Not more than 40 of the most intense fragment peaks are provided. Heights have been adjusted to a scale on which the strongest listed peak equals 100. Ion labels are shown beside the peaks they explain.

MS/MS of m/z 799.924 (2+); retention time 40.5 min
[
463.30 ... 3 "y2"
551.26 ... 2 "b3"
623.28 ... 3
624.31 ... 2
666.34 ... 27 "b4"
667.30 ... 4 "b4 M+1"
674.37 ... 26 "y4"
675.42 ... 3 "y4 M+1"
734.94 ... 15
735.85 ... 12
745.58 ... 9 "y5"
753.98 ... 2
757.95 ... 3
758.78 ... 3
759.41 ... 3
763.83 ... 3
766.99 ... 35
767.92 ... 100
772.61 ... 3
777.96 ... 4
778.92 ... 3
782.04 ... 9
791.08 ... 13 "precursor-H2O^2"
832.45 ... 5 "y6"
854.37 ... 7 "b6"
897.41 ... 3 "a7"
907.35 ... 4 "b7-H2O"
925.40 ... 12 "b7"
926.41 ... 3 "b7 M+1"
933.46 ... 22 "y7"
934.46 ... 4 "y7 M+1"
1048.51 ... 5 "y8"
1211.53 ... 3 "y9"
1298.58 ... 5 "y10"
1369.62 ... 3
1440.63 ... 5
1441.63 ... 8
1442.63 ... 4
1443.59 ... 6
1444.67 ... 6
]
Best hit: [TMT6plex]-ASYDTSAPNSK[TMT6plex]
Match confidence: 99%
PTMs: a TMT 6/10/11-plex tag on the N-terminus and a TMT 6/10/11-plex tag on K11; Chemical formula: C63[13C]8H113N15[15N]2O24; Matched intensity: 41%; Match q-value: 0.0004; Protein match: N(6)-adenosine-methyltransferase non-catalytic subunit METTL14 (Mettl14, Q3UIK4); Neutral mass: 1597.833 Da

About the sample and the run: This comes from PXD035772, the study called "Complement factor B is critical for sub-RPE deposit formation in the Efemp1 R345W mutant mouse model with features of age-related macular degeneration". The sample was prepared from Mus musculus. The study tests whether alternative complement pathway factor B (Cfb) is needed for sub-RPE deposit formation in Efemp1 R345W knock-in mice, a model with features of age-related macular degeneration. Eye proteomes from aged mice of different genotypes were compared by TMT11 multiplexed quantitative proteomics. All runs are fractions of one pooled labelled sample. The sample was digested using trypsin. The peptide ions were fragmented by CID; the mass spectrometer was Orbitrap Fusion Lumos. Low-resolution MS/MS; allow 0.5 m/z on fragment masses.